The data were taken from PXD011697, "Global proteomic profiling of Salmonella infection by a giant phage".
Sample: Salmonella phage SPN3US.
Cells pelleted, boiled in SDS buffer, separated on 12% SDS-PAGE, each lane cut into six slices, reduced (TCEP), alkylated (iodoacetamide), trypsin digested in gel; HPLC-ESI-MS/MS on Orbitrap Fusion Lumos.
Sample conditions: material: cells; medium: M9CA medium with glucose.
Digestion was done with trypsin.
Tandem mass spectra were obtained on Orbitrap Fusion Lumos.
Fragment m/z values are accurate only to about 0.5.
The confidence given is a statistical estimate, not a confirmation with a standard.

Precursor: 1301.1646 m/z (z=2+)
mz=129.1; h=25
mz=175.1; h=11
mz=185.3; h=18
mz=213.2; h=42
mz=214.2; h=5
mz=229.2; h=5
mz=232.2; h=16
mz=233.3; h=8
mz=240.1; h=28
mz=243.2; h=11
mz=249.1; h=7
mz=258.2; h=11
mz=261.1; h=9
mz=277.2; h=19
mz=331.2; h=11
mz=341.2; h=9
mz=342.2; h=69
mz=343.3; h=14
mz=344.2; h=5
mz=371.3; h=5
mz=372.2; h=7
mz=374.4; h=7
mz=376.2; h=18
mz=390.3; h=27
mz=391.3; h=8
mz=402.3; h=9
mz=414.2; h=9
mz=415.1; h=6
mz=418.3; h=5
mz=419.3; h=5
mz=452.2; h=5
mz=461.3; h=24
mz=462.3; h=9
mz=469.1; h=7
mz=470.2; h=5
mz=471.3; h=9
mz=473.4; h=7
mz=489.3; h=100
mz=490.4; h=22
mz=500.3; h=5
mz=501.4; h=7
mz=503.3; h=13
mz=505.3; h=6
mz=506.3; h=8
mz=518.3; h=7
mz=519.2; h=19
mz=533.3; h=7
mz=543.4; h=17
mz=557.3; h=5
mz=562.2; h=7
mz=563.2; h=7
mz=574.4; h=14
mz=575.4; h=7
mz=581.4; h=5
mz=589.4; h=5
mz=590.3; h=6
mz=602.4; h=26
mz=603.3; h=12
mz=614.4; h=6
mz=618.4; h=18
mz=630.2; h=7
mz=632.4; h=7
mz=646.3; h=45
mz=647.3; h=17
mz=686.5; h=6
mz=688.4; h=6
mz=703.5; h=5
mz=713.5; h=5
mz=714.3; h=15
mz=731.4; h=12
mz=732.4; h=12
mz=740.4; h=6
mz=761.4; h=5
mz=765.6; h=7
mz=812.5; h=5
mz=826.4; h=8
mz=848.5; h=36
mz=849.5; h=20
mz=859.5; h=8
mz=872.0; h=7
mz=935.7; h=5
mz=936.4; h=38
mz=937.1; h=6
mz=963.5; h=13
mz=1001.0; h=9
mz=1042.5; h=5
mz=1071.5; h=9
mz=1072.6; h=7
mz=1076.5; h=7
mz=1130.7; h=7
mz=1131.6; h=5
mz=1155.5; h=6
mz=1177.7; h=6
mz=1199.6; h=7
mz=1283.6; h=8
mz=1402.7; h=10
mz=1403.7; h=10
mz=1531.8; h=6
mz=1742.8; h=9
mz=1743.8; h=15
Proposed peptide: IVEFIEKPDQPQTLDSDLMAVGR, 99%
Modifications: none; Molecular formula: C114H185N29O38S; Theoretical neutral mass: 2600.3156 Da; Error: -0.4 ppm; Cleavages seen: 19 of 22; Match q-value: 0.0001; Measured neutral mass: 2600.315 Da
Fragment matches:
175.1  y1
232.2  y2
331.2  y3
402.3  y4
533.3  y5
646.3  y6
761.4  y7
848.5  y8
963.5  y9
1076.5  y10
1177.7  y11
589.4  y11^2
1402.7  y13
1742.8  y16
872.0  y16^2
936.4  y17^2
1130.7  y20^2
213.2  b2
342.2  b3
489.3  b4
602.4  b5
731.4  b6
859.5  b7
1071.5  b9
1199.6  b10
471.3  b4-H2O
713.5  b6-H2O
185.3  a2
461.3  a4
574.4  a5
703.5  a6
490.4  b4 isotope
603.3  b5 isotope
647.3  y6 isotope
849.5  y8 isotope
1072.6  b9 isotope
1403.7  y13 isotope